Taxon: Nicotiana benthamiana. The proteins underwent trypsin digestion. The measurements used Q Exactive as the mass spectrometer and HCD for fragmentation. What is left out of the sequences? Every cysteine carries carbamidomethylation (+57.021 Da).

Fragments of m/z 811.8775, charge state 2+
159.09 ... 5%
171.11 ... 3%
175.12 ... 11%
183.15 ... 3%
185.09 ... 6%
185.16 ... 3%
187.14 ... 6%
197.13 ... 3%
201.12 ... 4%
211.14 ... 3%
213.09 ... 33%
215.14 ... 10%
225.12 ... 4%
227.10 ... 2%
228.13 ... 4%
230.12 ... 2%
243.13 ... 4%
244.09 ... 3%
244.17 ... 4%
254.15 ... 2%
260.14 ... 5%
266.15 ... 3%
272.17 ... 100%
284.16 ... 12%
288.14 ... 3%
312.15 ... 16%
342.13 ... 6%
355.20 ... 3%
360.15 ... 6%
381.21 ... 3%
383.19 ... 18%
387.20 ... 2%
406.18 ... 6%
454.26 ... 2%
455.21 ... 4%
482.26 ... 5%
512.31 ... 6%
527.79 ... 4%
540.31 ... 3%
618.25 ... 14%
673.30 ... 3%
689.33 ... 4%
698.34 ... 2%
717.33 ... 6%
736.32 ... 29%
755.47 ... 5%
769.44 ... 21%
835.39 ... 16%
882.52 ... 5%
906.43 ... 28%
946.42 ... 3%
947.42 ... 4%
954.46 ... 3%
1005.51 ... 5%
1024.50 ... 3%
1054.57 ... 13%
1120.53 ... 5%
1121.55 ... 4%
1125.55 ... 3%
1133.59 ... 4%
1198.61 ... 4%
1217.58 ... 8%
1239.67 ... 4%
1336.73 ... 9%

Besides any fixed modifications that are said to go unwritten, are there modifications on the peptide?
Yes, as follows: cyclisation to pyroglutamate on the N-terminus.

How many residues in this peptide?
14 residues long.

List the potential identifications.
[-17.0265]-QFFPDVAVGYEDPR
Match confidence: 99%

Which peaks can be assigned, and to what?
  175.12 y1
  272.17 y2
  387.20 y3
  736.32 y6
  835.39 y7
  906.43 y8
  1005.51 y9
  1120.53 y10
  1217.58 y11
  406.18 b3
  618.25 b5
  717.33 b6
  171.11 VA internal
  185.09 PD-CO internal
  213.09 PD internal
  228.13 AVG internal
  312.15 PDV internal
  342.13 EDP internal
  360.15 FPD internal
  383.19 PDVA internal
  482.26 PDVAV internal